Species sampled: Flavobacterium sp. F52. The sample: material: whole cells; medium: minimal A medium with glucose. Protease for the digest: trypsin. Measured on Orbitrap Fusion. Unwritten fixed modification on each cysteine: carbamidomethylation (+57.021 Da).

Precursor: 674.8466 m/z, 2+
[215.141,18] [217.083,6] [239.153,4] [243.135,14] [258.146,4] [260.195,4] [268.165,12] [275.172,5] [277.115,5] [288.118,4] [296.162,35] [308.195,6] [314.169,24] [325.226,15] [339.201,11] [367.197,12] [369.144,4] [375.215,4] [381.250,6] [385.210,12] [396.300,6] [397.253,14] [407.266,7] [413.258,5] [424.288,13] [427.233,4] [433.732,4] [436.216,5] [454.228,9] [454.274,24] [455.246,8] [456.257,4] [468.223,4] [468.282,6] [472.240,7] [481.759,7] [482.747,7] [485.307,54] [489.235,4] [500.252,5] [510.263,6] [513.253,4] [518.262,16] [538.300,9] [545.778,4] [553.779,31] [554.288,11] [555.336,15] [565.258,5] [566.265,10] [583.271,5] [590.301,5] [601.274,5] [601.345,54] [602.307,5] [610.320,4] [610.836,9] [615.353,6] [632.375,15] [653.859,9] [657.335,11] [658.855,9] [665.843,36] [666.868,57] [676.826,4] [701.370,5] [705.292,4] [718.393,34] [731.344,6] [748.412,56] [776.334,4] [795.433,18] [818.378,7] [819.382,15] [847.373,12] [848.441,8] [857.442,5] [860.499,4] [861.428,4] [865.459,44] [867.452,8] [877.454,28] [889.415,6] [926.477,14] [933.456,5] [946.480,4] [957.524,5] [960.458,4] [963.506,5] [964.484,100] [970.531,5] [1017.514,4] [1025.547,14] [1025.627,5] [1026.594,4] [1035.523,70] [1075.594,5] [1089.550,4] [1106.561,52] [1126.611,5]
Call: ELAASEFFGHLK
Match probability: 99%
Modifications: none; Molecular formula: C63H93N15O18; Calculated monoisotopic mass: 1347.6823 Da; Error: -2.7 ppm; Precursor neutral mass: 1347.679 Da; Stretches of unproven order: L11-K12
Ions assigned:
- a2, 215.141
- internal-SE, 217.083
- b2, 243.135
- y2, 260.195
- internal-EF, 277.115
- internal-ASE, 288.118
- b3-18, 296.162
- b3, 314.169
- b4-18, 367.197
- b4, 385.210
- y3, 397.253
- b5-18, 454.228
- y4, 454.274
- b5, 472.240
- y8^2, 482.747
- y9^2, 518.262
- y10^2, 553.779
- b6-18, 583.271
- b6, 601.274
- y5, 601.345
- y11^2, 610.320
- prec-18^2, 665.843
- y6, 748.412
- y7, 877.454
- y8-18, 946.480
- y8, 964.484
- y9-18, 1017.514
- y9, 1035.523
- y10-17, 1089.550
- y10, 1106.561